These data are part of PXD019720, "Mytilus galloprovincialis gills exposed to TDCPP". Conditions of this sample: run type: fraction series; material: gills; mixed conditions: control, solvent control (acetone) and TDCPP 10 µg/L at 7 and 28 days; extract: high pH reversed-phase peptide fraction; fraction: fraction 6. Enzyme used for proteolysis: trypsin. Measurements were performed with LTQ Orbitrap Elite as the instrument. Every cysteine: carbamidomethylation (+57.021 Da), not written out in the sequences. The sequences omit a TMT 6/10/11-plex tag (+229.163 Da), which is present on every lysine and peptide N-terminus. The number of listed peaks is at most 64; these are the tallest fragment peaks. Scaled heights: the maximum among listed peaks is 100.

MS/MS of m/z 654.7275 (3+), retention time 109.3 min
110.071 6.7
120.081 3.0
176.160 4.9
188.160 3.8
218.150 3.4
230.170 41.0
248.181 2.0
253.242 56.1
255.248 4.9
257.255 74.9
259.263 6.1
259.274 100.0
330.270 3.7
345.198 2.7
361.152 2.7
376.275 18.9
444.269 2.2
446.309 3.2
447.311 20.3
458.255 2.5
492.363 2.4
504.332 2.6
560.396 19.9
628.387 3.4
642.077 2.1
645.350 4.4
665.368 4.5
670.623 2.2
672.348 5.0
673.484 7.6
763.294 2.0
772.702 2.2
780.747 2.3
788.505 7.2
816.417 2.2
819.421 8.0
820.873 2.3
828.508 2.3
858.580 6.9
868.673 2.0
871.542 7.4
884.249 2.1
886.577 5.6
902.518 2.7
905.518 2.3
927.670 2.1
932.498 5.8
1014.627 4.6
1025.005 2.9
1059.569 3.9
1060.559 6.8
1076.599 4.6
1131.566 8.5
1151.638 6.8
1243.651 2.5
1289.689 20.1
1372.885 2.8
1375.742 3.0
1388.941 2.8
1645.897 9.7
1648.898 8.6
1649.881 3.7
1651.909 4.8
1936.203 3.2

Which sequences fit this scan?
KEGLQCDILAK (confidence 0.99)

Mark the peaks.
{"y1": 376.275, "y2": 447.311, "y3": 560.396, "y4": 673.484, "y5": 788.505, "y7": 1076.599, "y10": 1375.742, "b4": 886.577, "b5": 1014.627, "b7": 1289.689, "b7(2+)": 645.350, "y7-NH3": 1059.569, "a4": 858.580, "intact tag": 230.170}

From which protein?
Cystathionine beta-synthase (MGAL_10B066050, A0A8B6FZ20), residues 75 to 85.

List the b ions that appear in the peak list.
b4, b5 and b7.

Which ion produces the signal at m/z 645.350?
The ion b7(2+) accounts for m/z 645.350: the first 7 residues (KEGLQCD), charge 2+.

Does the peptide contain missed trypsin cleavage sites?
1, on the C-terminal side of K1.